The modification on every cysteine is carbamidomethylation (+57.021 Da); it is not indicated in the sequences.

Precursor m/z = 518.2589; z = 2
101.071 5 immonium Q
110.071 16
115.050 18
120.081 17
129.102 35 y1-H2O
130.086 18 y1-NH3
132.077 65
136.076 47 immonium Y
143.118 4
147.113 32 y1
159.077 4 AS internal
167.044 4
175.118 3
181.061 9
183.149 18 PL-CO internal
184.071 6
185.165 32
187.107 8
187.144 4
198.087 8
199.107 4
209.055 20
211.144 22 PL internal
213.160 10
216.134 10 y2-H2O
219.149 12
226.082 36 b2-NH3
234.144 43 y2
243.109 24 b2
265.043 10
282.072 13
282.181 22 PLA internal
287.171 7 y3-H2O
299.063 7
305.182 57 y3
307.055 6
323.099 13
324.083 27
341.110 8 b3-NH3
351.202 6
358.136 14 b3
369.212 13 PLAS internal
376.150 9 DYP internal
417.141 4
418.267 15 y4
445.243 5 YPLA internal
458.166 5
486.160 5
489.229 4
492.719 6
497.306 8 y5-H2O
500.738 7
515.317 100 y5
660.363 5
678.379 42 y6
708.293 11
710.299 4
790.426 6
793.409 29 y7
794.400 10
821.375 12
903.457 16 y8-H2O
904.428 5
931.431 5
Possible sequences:
1. NQDYPLASK: secure
Molecular formula: C45H70N12O16; Bonds covered: 7 of 8; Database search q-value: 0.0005; Source protein: Inosine-5'-monophosphate dehydrogenase (DASC09_019600, A0AAV5QJG9); Protein positions: 232-240; Observed mass: 1034.503 Da

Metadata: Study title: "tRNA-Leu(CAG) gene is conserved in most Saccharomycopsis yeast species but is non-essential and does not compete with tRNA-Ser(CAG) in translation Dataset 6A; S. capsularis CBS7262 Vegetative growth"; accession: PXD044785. Sample: Saccharomycopsis capsularis. Recorded for this sample: strain: CBS7262; material: cells; time: vegetative growth, 3 days; medium: YPD agar. Digestion protease: trypsin. The mass spectrometer was Q Exactive. Peaks come from MaxQuant's processed lists, in which most multiply charged fragments are given as 1+.